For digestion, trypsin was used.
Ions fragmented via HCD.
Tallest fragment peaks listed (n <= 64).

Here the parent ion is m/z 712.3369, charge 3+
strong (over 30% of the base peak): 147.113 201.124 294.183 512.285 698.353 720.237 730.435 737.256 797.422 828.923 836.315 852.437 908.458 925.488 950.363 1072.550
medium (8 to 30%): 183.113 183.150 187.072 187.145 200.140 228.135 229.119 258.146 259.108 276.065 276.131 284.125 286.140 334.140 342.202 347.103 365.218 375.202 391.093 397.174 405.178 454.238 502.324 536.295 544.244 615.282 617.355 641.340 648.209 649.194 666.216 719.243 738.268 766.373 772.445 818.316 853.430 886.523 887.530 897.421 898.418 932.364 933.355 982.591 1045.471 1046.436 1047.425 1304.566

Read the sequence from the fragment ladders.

Converting the precursor at m/z 712.3369 (3+) to neutral mass gives 2133.989 Da.

The y series is read from the C-terminus and starts from water plus a proton (19.018):
y1 147.113: +128.095 = K
y2 294.183: +147.070 = F
y3 365.218: +71.035 = A
y4 512.285: +147.067 = F
y5 641.340: +129.055 = E
y6 698.353: +57.013 = G
y7 797.422: +99.069 = V
y8 925.488: +128.066 = Q
y9 1072.550: +147.062 = F
Step from the last y ion to MH+: 1062.45 = an unread stretch

b-ion series, N-terminus onward, starting at 1.007 (a proton):
b2 276.131: +275.124 = a gap (could be F + Q, or K + M(+15.99), in either order)
b? 666.216: +390.085 = an unread stretch
b? 737.256: +71.040 = A
b? 836.315: +99.059 = V
b? 950.363: +114.048 = N

Joining the ladders at b 950.363 and y 1072.550: 113.09 = L/I

The steps fix [gap 275.124][gap 390.085]AVNLFQVGEFAFK, where a mass stands for residues that they leave open. Each L may be isoleucine.

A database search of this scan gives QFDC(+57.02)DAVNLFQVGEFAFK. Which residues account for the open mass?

275.124: QF, 275.127 by calculation
390.085: DC(+57.02)D, 390.085 by calculation
The whole peptide comes to 2133.983 Da, against 2133.989 measured.

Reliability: 99%
Assigned peaks: y1 at 147.113, y3++ at 183.113, int(DA) at 187.072, int(NL-CO) at 200.140, int(NL) at 228.135, b2-NH3 at 259.108, int(DC(+57.02)) at 276.065, b2 at 276.131, y2 at 294.183, int(GEF) at 334.140, int(C(+57.02)DA) at 347.103, y3 at 365.218, int(NLF) at 375.202, int(DC(+57.02)D) at 391.093, int(GEFA) at 405.178, y8-H2O++ at 454.238, y4 at 512.285, y5 at 641.340, b5-H2O at 648.209, b5-NH3 at 649.194, b5 at 666.216, y6 at 698.353, b6-H2O at 719.243, b6-NH3 at 720.237, b6 at 737.256, y7 at 797.422, b7-H2O at 818.316, b7 at 836.315, y8-NH3 at 908.458, y8 at 925.488, b8-H2O at 932.364, b8-NH3 at 933.355, b8 at 950.363, b9-NH3 at 1046.436, y9 at 1072.550
Probably co-isolated: DLGIHTEMFSDGVLDLIEK (3+, m/z 711.36): b2 at 229.119, b3 at 286.140, y4 at 502.324, y5 at 617.355, y6 at 730.435, b7 at 766.373, y8 at 886.523, b8 at 897.421